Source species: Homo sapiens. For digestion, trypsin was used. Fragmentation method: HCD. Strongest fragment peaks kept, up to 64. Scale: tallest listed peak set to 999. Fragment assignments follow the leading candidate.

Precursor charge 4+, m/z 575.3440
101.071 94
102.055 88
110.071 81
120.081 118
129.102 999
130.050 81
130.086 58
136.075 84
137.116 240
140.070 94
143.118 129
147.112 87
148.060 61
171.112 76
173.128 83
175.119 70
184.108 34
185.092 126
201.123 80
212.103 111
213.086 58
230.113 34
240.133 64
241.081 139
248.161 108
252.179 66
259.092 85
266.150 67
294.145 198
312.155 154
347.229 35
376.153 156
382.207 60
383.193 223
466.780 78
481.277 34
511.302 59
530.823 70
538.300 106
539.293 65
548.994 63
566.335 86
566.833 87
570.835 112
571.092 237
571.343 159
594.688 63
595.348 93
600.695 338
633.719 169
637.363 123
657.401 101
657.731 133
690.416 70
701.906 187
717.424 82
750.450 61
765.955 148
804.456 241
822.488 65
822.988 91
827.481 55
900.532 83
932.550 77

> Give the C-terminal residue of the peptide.
That is lysine (K).

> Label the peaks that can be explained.
147.112 -> y1 +K; 248.161 -> y2 +T; 347.229 -> y3 +V; 717.424 -> y8; 804.456 -> y9 +S; 932.550 -> y10 +K; 466.780 -> y10^2; 530.823 -> y11^2 +K; 595.348 -> y12^2 +E; 701.906 -> y14^2 +NV; 765.955 -> y15^2 +K; 822.488 -> y16^2 +I; 900.532 -> y18^2 +GV; 600.695 -> y18^3; 633.719 -> y19^3 +V; 657.401 -> y20^3 +A; 690.416 -> y21^3 +V; 230.113 -> b2 +QT; 129.102 -> y1-H2O; 130.086 -> y1-NH3; 212.103 -> b2-H2O; 213.086 -> b2-NH3; 312.155 -> b3-NH3; 382.207 -> b4-H2O; 383.193 -> b4-NH3; 481.277 -> b5-H2O; 538.300 -> b6-H2O; 637.363 -> b7-H2O; 750.450 -> b8-H2O; 101.071 -> a1; 570.835 -> p-H2O^4; 571.092 -> p-NH3^4; 143.118 -> internal VA-CO; 171.112 -> internal VA; 173.128 -> internal TV-CO; 201.123 -> internal TV; 102.055 -> immonium E; 571.343 -> p-NH3^4 isotope; 657.731 -> y20^3 isotope; 822.988 -> y16^2 isotope

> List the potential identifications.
{"QTVAVGVIKNVEKKSGGAGKVTK": 0.99}

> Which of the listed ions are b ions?
b2.

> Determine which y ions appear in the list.
y1, y2, y3, y8, y9, y10, y11, y12, y14, y15, y16, y18, y19, y20 and y21.

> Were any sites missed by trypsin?
4 left uncut: after K9, K13, K14 and K20.

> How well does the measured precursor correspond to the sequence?
Theory gives m/z 575.3430; the error is then +1.7 ppm.